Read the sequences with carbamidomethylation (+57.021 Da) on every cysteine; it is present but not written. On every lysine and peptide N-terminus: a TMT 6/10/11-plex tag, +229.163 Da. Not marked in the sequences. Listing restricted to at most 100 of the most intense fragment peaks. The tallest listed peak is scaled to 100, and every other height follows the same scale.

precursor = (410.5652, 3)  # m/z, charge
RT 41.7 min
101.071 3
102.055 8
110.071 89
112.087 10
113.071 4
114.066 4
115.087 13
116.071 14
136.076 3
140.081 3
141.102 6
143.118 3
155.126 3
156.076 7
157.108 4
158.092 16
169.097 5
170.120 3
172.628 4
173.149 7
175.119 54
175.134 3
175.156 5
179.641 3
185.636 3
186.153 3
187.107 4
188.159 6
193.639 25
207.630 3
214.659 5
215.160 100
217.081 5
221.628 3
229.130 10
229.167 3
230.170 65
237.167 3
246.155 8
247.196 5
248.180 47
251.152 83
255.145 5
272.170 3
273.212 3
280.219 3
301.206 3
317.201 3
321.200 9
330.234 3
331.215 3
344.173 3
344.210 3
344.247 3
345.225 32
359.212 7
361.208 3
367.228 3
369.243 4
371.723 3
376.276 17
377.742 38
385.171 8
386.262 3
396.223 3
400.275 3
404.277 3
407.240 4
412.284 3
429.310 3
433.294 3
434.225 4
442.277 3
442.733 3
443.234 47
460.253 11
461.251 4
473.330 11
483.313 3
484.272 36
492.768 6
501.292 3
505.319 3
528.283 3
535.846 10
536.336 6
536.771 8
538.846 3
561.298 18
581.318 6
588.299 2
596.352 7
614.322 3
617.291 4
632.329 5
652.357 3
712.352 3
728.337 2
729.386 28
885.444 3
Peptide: RDPATDVAR
Probability correct: 99%
Modifications: only the fixed ones | Monoisotopic mass: 1228.6727 Da | Share of listed intensity explained: 45% | Backbone bonds with an ion: 8 of 8 | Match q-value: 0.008 | Source protein: protein-glutamine gamma-glutamyltransferase (TGM3, F6YMM5) | Protein's organism: Equus caballus | Observed mass: 1228.674 Da | Residues the ladder does not order: none
Peak assignments: 175.12: y1 +R; 246.16: y2 +A; 345.23: y3 +V; 460.25: y4 +D; 561.30: y5 +T; 632.33: y6 +A; 729.39: y7 +P; 193.64: b1++ +R; 501.29: b2 +D; 251.15: b2++; 443.23: b6++; 492.77: b7++ +V; 528.28: b8++ +A; 157.11: y1-H2O; 158.09: y1-NH3; 229.13: y2-NH3; 614.32: y6-H2O; 712.35: y7-NH3; 484.27: b2-NH3; 581.32: b3-NH3; 652.36: b4-NH3; 434.23: b6-H2O++; 385.17: int DPAT; 112.09: imm R-NH3; 230.17: whole tag

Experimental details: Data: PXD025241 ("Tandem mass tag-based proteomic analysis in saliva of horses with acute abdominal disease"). In terms of species, the sample is from Equus caballus. Sample details: material: saliva; mixed conditions: acute abdominal disease and healthy horses with pooled internal standard. The digesting enzyme was trypsin. Acquisition was done on Q Exactive Plus.